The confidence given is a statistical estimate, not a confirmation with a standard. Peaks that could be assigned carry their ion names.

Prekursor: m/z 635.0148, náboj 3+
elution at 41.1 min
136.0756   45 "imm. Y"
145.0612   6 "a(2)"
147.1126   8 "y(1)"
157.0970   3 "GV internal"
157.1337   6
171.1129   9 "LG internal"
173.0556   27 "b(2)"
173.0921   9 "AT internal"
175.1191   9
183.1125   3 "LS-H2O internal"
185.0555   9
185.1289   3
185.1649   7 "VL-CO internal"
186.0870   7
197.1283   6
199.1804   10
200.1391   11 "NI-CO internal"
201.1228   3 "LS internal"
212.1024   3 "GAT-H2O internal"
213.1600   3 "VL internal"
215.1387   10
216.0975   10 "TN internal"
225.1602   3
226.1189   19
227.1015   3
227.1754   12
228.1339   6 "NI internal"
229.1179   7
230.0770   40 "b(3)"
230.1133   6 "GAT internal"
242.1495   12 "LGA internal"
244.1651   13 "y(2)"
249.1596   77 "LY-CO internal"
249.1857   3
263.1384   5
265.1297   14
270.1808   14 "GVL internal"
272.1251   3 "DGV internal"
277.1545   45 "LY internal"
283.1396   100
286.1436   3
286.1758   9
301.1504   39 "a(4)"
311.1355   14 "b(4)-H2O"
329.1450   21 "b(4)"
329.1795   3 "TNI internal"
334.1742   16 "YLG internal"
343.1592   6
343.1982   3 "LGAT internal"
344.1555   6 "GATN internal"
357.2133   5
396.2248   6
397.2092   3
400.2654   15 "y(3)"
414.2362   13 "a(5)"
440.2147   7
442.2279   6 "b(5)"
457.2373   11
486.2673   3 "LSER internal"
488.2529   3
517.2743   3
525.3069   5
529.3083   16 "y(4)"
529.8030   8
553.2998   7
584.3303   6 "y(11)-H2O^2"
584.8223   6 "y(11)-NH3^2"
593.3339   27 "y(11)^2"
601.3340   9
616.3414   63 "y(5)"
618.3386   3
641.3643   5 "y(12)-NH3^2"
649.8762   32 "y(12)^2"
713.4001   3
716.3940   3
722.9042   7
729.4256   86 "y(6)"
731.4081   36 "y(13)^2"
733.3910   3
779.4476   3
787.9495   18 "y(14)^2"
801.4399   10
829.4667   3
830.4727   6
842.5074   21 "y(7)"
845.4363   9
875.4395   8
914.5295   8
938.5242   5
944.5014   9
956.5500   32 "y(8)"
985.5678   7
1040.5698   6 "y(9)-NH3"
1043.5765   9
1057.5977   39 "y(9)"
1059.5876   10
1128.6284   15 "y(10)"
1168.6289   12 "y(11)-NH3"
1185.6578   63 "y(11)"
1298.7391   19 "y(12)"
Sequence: GDGVLYLGATNILSERPK
Assignment confidence: 99%
Lower-ranked matches: n/a
Modifications: none
Calculated monoisotopic mass: 1902.0211 Da
Precursor mass error: +0.8 ppm
Intensity explained: 71%
Measured neutral mass: 1902.023 Da
Residues whose order the peaks leave open: G1-D2
Probable second peptide in the scan: LLVVEDEALLR (2+, m/z 635.37): y(1) 175.12, b(2) 227.18, y(6) 716.39, y(7) 845.44, y(8) 944.50, y(9) 1043.58

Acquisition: Digestion enzyme: trypsin. Tandem mass spectra were obtained on Q Exactive.